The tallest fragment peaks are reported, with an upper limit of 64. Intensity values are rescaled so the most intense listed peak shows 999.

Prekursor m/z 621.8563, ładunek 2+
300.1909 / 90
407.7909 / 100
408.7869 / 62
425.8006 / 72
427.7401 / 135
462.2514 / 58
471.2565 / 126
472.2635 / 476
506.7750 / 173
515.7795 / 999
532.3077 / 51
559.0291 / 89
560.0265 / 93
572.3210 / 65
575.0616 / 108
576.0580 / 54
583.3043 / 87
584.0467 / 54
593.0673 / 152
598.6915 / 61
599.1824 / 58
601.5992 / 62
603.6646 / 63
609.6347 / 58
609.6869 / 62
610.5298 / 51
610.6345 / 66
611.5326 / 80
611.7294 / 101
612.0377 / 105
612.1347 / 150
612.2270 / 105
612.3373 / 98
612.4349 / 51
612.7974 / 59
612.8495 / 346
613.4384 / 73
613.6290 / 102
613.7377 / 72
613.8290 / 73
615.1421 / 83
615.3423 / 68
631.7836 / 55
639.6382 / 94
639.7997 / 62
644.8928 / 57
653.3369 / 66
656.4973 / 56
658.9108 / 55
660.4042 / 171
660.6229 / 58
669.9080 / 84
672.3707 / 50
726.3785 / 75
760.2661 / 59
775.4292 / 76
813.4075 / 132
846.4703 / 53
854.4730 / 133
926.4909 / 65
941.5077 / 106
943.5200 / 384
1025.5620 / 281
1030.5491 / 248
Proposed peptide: VLSPADKTNVKA
Certainty: 99%
Calculated mass: 1241.6980 Da; Mass error: +0.1 ppm; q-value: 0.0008; Source protein: Hemoglobin subunit alpha (HBA1, P69905); Measured neutral mass: 1241.698 Da
Peak identities: b3 = 300.1909; y9++ = 472.2635; y10-H2O++ = 506.7750; y10++ = 515.7795; y5 = 532.3077; y11++ = 572.3210; b6 = 583.3043; precursor-H2O++ = 612.8495; y6 = 660.4042; y7 = 775.4292; y8 = 846.4703; b9 = 926.4909; y9 = 943.5200; b10 = 1025.5620; y10 = 1030.5491

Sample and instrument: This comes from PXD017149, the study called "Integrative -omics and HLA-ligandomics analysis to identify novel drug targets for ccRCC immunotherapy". The origin of the sample is Homo sapiens. HLA ligandomics of clear cell renal cell carcinoma tumors, paired non-tumor kidney tissue and benign tissues was used to find tumor-exclusive HLA-presented peptides. These were intersected with ccRCC-enriched pathway genes from transcriptomics to propose immunotherapy targets. Conditions of this sample: material: tumor tissue; clinical group: clear cell renal cell carcinoma; extract: HLA class I peptides (W6/32 immunoprecipitation). No digest: the peptides were measured without adding a protease. Run on LTQ Orbitrap, fragmented with CID.